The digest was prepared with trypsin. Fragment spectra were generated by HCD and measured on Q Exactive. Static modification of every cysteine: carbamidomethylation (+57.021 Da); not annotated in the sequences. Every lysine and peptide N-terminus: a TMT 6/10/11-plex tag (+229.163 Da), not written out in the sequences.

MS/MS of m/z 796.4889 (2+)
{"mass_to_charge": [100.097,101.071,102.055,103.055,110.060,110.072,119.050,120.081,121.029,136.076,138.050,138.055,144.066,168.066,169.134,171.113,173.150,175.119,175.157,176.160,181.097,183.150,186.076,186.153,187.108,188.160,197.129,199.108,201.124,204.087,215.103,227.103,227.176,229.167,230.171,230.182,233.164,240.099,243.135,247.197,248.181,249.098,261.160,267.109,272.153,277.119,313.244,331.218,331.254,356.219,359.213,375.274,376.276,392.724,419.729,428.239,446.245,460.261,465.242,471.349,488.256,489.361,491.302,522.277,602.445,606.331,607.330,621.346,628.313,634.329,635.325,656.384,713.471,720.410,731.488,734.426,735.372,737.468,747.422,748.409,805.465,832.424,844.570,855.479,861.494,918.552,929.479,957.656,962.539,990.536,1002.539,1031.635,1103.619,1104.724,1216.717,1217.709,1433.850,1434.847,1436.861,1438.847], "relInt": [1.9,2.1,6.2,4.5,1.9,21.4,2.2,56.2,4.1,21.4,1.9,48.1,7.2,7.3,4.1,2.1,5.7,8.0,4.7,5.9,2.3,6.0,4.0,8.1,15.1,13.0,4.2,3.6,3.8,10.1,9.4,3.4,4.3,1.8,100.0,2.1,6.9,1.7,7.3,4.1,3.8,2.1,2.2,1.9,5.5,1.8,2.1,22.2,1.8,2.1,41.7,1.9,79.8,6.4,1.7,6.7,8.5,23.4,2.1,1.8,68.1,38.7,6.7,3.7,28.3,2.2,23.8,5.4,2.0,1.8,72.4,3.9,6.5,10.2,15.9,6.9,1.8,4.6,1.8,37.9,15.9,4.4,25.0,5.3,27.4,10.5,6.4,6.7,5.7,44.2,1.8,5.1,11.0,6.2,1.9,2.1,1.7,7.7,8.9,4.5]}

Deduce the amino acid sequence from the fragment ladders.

The 2+ precursor ion, m/z 796.4889, has neutral mass 1590.963 Da.

The y series is read from the C-terminus and starts from water plus a proton (19.018):
y1 376.276: +357.258 = K(+229.16)
y2 489.361: +113.085 = L/I
y3 602.445: +113.084 = L/I
y4 731.488: +129.043 = E
y5 844.570: +113.082 = L/I
y6 957.656: +113.086 = L/I
y7 1104.724: +147.068 = F
Delta mass, final y ion to intact peptide (MH+): 487.25 = a mass that would fit E + E, after taking off the terminal +229.16

The b-ion series, read from the N-terminus, with a start of 1.007 (one proton):
b1 359.213: +358.206 = E with the terminal +229.16
b2 488.256: +129.043 = E
b3 635.325: +147.069 = F
b4 748.409: +113.084 = L/I
b5 861.494: +113.085 = L/I
b6 990.536: +129.042 = E
b7 1103.619: +113.083 = L/I
From: last b ion; to: whole peptide (MH+ - H2O); difference: 470.34 = maybe K(+229.16) + L/I; order not shown

The assignment is EEFILEILK, and calculation gives its mass as 1590.964 Da. Telling L from I takes more than these masses.

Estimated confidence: 99%
Peaks accounted for: y1 = 376.276, y2 = 489.361, y3 = 602.445, y4 = 731.488, y5 = 844.570, y6 = 957.656, y7 = 1104.724, b1 = 359.213, b2 = 488.256, b3 = 635.325, b4 = 748.409, b5 = 861.494, b6 = 990.536, b7 = 1103.619, y2-H2O = 471.349, y4-H2O = 713.471, a1 = 331.218, a2 = 460.261, a3 = 607.330, a4 = 720.410, a6 = 962.539, internal IL = 227.176, internal FI-CO = 233.164, internal LE = 243.135, internal FI = 261.160, internal EF = 277.119, internal ILE = 356.219, imm. E = 102.055, imm. F = 120.081, whole tag = 230.171